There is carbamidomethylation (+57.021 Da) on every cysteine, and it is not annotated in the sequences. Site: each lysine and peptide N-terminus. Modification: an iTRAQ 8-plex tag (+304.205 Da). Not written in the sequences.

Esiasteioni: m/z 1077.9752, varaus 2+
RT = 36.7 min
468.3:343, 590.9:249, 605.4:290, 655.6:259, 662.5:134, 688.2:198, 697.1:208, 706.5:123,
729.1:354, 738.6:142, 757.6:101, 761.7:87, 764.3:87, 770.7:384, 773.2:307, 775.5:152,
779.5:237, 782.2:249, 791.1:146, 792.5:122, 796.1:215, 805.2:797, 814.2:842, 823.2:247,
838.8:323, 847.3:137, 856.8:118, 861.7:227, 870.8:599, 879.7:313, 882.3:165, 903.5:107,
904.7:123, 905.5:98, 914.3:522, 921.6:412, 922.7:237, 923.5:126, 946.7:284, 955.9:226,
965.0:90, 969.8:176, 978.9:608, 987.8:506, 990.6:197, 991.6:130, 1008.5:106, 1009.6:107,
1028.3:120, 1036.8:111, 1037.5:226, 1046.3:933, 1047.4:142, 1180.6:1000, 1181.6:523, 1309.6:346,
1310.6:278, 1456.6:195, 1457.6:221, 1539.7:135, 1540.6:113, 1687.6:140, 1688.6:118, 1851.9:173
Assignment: YHTSQSGDEM[Oxidation]TSLSEY (very strong)
PTMs: oxidation on M10 | Molecular formula: C83[13C]7H135N22[15N]O36S | Precursor mass error: -0.3 ppm | Intensity explained: 38% | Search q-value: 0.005 | Termini: one end was not made by the enzyme | Order not shown by the fragments: S4-Q5, G7-D8, S12-Y16
Interpreted peaks: b(8) = 1180.6 | b(8) iso1 = 1181.6 | b(5) = 921.6 | b(10)++ = 729.1 | b(9) = 1309.6 | b(1) = 468.3 | b(2) = 605.4 | b(9) iso1 = 1310.6 | b(9)++ = 655.6 | b(8)++ = 590.9 | b(5) iso1 = 922.7 | b(11)++ = 779.5 | a(7) = 1037.5 | b(10) iso1 = 1457.6 | b(6)-H2O = 990.6 | b(10) = 1456.6 | b(4)-H2O = 775.5 | y(15) = 1687.6 | b(11)-H2O = 1539.7 | b(6)-H2O iso1 = 991.6 | b(3) = 706.5 | y(15) iso1 = 1688.6 | b(5)-H2O = 903.5 | b(6) = 1008.5

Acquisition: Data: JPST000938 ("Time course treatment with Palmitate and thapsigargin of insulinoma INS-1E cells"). The sample was taken from Rattus rattus. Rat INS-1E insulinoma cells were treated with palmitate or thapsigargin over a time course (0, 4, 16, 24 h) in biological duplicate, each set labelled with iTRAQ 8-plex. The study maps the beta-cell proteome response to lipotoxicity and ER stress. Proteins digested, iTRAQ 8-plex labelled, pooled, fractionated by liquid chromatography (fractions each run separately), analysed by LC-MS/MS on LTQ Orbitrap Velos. Conditions of this sample: material: INS-1E insulinoma cells; strain: INS-1E. The sample was digested using trypsin. Instrument used: LTQ Orbitrap Velos. Fragmentation used: CID. Fragments were measured at unit resolution, so match them within 0.5 m/z.